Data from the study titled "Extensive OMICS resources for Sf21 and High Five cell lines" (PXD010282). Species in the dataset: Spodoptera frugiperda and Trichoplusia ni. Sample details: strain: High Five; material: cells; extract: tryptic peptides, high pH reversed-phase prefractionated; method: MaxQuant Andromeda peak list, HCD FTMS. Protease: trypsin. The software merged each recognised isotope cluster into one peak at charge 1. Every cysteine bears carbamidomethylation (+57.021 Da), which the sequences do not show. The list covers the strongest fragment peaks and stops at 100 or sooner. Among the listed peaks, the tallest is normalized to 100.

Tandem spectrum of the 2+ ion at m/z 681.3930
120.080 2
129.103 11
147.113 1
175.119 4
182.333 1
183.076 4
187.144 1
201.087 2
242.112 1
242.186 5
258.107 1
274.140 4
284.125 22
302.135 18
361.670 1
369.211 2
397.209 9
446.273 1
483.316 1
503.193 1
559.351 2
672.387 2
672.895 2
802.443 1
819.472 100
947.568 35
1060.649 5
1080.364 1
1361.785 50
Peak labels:
mz,ion
175.12,y1+ +R
446.27,y4+ +TAV
559.35,y5+ +L
819.47,y7+ +PY
947.57,y8+ +K
1060.65,y9+ +L
201.09,b2+ +(+42.01)-SA
302.14,b3+ +T
802.44,y7-NH3+
183.08,b2-H2O+
284.13,b3-H2O+
397.21,b4-H2O+
274.14,a3+
672.39,parent-H2O++
1361.79,parent+
242.19,LK internal
672.90,parent-H2O++ isotope
Proposed sequence: (+42.01)-SATLKPYLTAVR
Posterior probability: 0.99
Runners-up: n/a
Modified residues: acetylation on the N-terminus | Formula: C62H104N16O18 | Theoretical neutral mass: 1360.7715 Da | Precursor error: -0.0 ppm | Intensity explained: 91% | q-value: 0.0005 | Order taken from the database: S1-A2, P6-Y7, T9-V11